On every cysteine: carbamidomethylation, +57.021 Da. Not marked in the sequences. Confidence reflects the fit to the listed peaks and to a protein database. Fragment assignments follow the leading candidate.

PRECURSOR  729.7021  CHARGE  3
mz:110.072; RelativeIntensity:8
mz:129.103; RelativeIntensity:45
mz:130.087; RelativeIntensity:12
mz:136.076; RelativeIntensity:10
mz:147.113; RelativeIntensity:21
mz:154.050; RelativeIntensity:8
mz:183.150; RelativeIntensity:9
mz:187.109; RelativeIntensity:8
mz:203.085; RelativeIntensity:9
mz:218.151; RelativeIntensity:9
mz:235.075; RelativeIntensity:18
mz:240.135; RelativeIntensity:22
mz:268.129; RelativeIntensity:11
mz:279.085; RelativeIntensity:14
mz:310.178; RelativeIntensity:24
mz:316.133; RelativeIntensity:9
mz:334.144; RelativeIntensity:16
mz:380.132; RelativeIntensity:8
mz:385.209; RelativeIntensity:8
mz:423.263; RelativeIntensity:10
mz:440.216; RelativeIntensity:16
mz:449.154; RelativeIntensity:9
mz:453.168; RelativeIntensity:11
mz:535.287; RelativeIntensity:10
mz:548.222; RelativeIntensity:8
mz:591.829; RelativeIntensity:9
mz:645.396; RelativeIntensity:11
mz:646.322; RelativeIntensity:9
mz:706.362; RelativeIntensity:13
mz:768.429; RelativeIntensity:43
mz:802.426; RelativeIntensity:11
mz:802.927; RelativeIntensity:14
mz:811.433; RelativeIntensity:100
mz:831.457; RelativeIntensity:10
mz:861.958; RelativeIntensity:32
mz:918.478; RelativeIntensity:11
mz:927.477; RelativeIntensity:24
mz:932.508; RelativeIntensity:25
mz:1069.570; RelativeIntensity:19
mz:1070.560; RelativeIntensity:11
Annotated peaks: 147.113 -> y1 +K, 218.151 -> y2 +A, 645.396 -> y6, 831.457 -> y8 +AD, 932.508 -> y9 +T, 1069.570 -> y10 +H, 535.287 -> y10++, 591.829 -> y11++ +L, 706.362 -> y13++ +ND, 811.433 -> y15++ +PI, 861.958 -> y16++ +T, 927.477 -> y17++ +M, 187.109 -> b2 +VS, 334.144 -> b3 +M(ox), 129.103 -> y1-H2O, 130.087 -> y1-NH3, 802.426 -> y15-H2O++, 802.927 -> y15-NH3++, 918.478 -> y17-H2O++, 316.133 -> b3-H2O, 548.222 -> b5-H2O, 235.075 -> int SM(ox), 279.085 -> int M(ox)M, 380.132 -> int M(ox)MT, 440.216 -> int PIND, 110.072 -> imm H
First choice: VSM(ox)MTPINDLHTADSLNLAK
Match confidence: high
Elemental formula: C92H155N25O32S2; Monoisotopic mass: 2186.0711 Da; Error: +6.1 ppm; Share of listed intensity explained: 71%; Species: Homo sapiens; Measured neutral mass: 2186.084 Da; Order not shown by the fragments: V1-S2, P6-I7, N8-D9, A13-D14, S15-L18

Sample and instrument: Organism of origin: Homo sapiens. Precursors were fragmented using HCD.